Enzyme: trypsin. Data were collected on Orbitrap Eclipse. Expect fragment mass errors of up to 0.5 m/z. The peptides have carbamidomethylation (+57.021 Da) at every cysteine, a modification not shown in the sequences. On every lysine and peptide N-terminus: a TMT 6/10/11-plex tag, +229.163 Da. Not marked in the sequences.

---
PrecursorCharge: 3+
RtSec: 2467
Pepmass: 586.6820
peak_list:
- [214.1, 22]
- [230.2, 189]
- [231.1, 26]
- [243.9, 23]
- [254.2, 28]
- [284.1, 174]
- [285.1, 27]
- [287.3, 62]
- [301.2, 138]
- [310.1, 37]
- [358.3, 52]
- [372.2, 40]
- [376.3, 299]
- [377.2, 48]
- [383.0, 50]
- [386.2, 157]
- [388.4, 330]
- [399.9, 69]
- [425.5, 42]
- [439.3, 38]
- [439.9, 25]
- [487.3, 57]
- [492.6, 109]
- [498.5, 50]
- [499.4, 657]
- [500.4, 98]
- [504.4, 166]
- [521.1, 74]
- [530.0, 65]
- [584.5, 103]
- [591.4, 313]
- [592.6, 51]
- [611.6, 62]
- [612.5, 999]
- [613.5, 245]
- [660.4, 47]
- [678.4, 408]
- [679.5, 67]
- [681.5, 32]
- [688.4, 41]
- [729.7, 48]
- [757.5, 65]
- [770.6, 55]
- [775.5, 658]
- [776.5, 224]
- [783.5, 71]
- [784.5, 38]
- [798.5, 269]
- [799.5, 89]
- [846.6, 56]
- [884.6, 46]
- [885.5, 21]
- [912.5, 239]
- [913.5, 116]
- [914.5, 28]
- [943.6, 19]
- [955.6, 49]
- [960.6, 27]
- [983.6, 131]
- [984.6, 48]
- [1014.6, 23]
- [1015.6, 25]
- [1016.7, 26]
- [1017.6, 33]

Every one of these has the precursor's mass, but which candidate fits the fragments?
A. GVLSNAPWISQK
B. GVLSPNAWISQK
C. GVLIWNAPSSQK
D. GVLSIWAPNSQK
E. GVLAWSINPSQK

C, that is, GVLIWNAPSSQK. How many b and y ions match? 7 for A, 6 for B, 15 for C, 8 for D and 7 for E.

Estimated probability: 99%
Assignments: b1 = 287.3, y1 = 376.3, y1 iso1 = 377.2, b2 = 386.2, y5++ = 388.4, y2-NH3 = 487.3, b7++ = 492.6, b3 = 499.4, b3 iso1 = 500.4, y2 = 504.4, b9++ or a4 = 584.5, y3 = 591.4, y3 iso1 = 592.6, b4 = 612.5, b4 iso1 = 613.5, y4 = 678.4, y4 iso1 = 679.5, y5-H2O = 757.5, a5 = 770.6, y5 = 775.5, y5 iso1 = 776.5, b5 = 798.5, b5 iso1 = 799.5, y6 = 846.6, b6 = 912.5, b6 iso1 = 913.5, y7-NH3 = 943.6, y7 = 960.6, b7 = 983.6, b7 iso1 = 984.6